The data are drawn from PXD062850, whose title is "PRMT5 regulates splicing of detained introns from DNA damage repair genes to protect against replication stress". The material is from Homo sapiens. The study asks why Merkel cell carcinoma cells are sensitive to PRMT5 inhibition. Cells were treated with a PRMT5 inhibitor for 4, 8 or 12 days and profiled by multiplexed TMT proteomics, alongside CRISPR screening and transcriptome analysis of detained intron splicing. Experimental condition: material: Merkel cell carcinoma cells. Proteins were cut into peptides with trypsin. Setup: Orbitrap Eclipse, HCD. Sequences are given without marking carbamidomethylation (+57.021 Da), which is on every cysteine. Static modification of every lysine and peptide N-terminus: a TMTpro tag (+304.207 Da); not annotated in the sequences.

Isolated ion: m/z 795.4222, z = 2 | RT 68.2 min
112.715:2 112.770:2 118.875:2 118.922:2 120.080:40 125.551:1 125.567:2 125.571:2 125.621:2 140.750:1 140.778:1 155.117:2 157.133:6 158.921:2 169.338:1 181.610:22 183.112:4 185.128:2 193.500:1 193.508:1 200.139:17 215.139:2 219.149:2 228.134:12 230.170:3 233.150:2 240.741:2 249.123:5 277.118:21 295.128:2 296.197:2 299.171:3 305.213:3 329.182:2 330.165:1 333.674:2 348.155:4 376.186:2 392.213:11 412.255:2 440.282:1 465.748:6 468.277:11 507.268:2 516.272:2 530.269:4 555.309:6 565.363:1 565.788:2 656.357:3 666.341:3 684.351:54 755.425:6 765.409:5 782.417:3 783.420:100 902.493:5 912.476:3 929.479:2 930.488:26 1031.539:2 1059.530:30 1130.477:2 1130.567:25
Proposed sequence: YSEVFEAINIT
ID confidence: 0.99
Chemical formula: C67[13C]7H113N13[15N]2O23
Precursor mass error: -0.7 ppm
Explained intensity: 81%
Labelled peaks:
112.715 2 unknown
112.770 2 unknown
118.875 2 unknown
118.922 2 unknown
120.080 40 F immonium
125.551 1 unknown
125.567 2 unknown
125.571 2 unknown
125.621 2 unknown
140.750 1 unknown
140.778 1 unknown
155.117 2 unknown
157.133 6 internal AI-CO
158.921 2 unknown
169.338 1 unknown
181.610 22 unknown
183.112 4 unknown
185.128 2 internal AI
193.500 1 unknown
193.508 1 unknown
200.139 17 internal IN-CO
215.139 2 y2-H2O
219.149 2 unknown
228.134 12 internal IN
230.170 3 unknown
233.150 2 y2
240.741 2 unknown
249.123 5 internal FE-CO
277.118 21 internal FE
295.128 2 unknown
296.197 2 unknown
299.171 3 internal AIN
305.213 3 intact tag
329.182 2 y3-H2O
330.165 1 y3-NH3
333.674 2 unknown
348.155 4 internal FEA
376.186 2 internal EVF
392.213 11 unknown
412.255 2 internal AINI
440.282 1 a1
465.748 6 unknown
468.277 11 b1
507.268 2 unknown
516.272 2 unknown
530.269 4 unknown
555.309 6 b2
565.363 1 unknown
565.788 2 unknown
656.357 3 a3
666.341 3 b3-H2O
684.351 54 b3
755.425 6 a4
765.409 5 b4-H2O
782.417 3 unknown
783.420 100 b4
902.493 5 a5
912.476 3 b5-H2O
929.479 2 unknown
930.488 26 b5
1031.539 2 a6
1059.530 30 b6
1130.477 2 unknown
1130.567 25 b7